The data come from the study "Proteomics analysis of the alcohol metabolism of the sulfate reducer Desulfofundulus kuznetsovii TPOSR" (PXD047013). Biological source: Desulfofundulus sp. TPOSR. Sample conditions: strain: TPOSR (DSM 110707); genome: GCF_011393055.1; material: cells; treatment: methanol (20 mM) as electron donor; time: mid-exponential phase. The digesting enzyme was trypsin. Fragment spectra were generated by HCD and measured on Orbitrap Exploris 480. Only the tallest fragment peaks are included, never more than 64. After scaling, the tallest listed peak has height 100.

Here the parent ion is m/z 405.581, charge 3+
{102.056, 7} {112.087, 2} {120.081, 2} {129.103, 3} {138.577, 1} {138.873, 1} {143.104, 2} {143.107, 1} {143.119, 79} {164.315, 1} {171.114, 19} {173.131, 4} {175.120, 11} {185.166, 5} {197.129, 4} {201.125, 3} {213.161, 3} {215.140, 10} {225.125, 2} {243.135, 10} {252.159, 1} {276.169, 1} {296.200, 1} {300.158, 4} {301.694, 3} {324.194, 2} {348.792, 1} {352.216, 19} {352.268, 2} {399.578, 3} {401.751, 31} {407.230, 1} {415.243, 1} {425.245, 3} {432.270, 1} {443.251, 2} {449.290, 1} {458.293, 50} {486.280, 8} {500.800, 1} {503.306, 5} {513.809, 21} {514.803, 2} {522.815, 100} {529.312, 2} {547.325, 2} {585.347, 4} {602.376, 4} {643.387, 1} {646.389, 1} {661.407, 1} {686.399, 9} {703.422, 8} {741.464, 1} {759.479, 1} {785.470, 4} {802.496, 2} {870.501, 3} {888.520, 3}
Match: GLELVTVATRR
Probability correct: 0.99
Chemical formula: C52H95N17O16; Intensity explained: 91%; Precursor neutral mass: 1213.721 Da; Residues whose order the peaks leave open: G1-L2, T9-R10
Matched peaks: E immonium (102.06), R-NH3 immonium (112.09), a(2) (143.12), b(2) (171.11), int VT-CO (173.13), y(1) (175.12), int LV-CO (185.17), int VT (201.13), int LV (213.16), int LE-CO (215.14), int LE-H2O (225.13), int LE (243.14), y(4)++ (252.16), b(3) (300.16), y(5)++ (301.69), y(6)++ (352.22), precursor-H2O+++ (399.58), y(7)++ (401.75), y(3)-NH3 (415.24), y(3) (432.27), int ELVT (443.25), y(8)-H2O++ (449.29), y(8)++ (458.29), y(4)-NH3 (486.28), y(4) (503.31), y(9)-H2O++ (513.81), y(9)++ (522.82), y(5)-NH3 (585.35), y(5) (602.38), y(6)-NH3 (686.40), y(6) (703.42), y(7)-NH3 (785.47), y(7) (802.50)